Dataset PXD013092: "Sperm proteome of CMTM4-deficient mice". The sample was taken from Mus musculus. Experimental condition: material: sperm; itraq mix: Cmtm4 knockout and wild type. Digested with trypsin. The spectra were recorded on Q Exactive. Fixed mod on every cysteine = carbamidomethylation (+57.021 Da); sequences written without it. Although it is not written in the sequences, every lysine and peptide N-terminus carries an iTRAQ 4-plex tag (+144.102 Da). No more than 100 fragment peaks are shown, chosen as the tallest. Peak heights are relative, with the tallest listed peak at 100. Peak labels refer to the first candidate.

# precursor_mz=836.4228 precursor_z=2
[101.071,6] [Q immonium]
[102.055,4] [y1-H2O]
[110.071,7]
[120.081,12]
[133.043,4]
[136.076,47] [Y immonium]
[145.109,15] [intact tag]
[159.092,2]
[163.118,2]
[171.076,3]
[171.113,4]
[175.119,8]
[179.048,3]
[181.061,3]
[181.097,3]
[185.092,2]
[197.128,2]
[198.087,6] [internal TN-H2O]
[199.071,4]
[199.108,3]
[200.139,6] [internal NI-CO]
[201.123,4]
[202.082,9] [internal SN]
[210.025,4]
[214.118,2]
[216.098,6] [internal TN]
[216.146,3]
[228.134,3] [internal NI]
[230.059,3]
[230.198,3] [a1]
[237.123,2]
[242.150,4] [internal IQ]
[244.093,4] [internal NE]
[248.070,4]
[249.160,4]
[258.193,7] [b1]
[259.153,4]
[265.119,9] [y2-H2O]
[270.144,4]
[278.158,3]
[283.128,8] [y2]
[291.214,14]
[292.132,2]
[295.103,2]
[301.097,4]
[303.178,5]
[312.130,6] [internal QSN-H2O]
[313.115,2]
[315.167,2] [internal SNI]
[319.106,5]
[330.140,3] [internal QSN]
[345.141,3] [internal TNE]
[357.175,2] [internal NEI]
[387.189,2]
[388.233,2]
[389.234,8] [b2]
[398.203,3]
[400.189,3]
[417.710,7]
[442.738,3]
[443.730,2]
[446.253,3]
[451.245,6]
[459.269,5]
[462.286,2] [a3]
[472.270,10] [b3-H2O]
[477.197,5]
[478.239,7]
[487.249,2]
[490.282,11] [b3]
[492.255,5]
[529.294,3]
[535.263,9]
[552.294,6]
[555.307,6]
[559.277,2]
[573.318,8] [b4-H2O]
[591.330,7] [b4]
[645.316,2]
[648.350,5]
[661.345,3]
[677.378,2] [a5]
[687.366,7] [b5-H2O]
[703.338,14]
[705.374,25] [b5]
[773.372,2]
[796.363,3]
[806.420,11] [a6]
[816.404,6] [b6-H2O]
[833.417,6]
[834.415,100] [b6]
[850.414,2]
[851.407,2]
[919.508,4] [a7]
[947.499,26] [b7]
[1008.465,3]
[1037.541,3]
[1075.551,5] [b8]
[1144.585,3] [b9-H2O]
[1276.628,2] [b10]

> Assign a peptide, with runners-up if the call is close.
LMTTNEIQSNIYT 99%

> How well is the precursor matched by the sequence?
Compared with the calculated m/z (836.4226), the error amounts to +0.2 ppm.

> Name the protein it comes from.
Proteasome assembly chaperone 1 (Psmg1, Q9JK23), residues 277 to 289.